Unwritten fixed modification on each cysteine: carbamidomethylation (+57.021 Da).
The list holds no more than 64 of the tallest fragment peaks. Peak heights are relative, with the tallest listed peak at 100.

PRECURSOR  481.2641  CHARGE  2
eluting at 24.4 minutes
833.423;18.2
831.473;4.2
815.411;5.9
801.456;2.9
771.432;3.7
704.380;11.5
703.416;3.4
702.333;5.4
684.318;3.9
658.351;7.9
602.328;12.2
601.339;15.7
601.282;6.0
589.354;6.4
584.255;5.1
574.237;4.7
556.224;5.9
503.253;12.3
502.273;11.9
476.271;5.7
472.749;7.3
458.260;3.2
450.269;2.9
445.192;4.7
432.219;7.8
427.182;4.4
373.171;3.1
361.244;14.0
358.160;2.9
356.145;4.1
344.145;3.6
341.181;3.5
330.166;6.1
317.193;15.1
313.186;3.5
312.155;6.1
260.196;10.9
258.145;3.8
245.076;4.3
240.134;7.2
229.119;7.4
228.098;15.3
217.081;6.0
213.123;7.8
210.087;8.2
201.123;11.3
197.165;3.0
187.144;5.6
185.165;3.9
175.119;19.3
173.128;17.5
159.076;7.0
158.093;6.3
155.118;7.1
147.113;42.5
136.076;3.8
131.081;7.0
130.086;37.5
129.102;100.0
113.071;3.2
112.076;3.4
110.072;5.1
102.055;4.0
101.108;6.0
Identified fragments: y(1)-H2O (129.102); y(1) (147.113); y(1)-NH3 (130.086); y(7) (833.423); y(3) (361.244); y(6) (704.380); y(2) (260.196); prec-NH3++ (472.749); b(2)-H2O (240.134); y(5) (589.354); int(LDT-H2O) (312.155); int(LDT) (330.166); b(5) (601.282); a(1) (101.108); b(7) (815.411); y(4) (476.271); b(6) (702.333); b(5)-NH3 (584.255); int(DLDT) (445.192); b(3)-NH3 (356.145); imm E (102.055); b(6)-H2O (684.318); b(2) (258.145); int(DLD) (344.145); y(4)-H2O (458.260); b(3) (373.171); int(EDL) (358.160)
Candidate sequences:
1) KEDLDTLK (almost certain, 99%)
Modifications: none; Calculated monoisotopic mass: 960.5128 Da; Residues whose order the peaks leave open: none

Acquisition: Material from Synechococcus elongatus PCC 7942 = FACHB-805 was analysed. Sample details: strain: PCC 7942; material: isolated thylakoid membranes; genotype: wild type; medium: BG11; treatment: growth light (40 µmol photons m-2 s-1); time: 14 days. Digestion enzyme: trypsin. Which instrument? Q Exactive.